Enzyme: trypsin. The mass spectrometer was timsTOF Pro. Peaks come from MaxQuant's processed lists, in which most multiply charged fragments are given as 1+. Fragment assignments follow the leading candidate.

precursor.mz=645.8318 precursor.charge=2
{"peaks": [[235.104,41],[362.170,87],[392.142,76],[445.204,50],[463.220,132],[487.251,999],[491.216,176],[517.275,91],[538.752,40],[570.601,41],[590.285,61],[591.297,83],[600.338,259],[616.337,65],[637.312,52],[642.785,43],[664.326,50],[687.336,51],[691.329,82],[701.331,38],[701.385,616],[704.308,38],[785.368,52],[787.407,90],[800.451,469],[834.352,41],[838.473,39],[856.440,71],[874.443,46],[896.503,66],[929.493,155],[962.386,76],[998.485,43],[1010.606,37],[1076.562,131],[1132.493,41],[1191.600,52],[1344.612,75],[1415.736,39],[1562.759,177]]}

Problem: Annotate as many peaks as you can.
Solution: y5 487.25, y6 +I 600.34, y7 +T 701.39, y8 +V 800.45, y9 +E 929.49, y10 +F 1076.56, y11 +D 1191.60, b3 +VDF 362.17, b4 +E 491.22, b5 +V 590.29, b6 +T 691.33, a4 463.22, parent-17^2 637.31, internal DFE 392.14

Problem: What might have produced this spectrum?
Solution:
#1 VDFEVTIPGEGK - 99%

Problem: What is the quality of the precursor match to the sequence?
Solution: The error is -1.0 ppm, given a calculated m/z of 645.8324.

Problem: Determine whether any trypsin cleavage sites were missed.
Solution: None were missed.

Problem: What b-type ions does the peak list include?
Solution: b3, b4, b5 and b6.

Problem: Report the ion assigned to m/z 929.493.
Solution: At m/z 929.493 the ion is y9, which denotes the last 9 residues (EVTIPGEGK), charge 1+.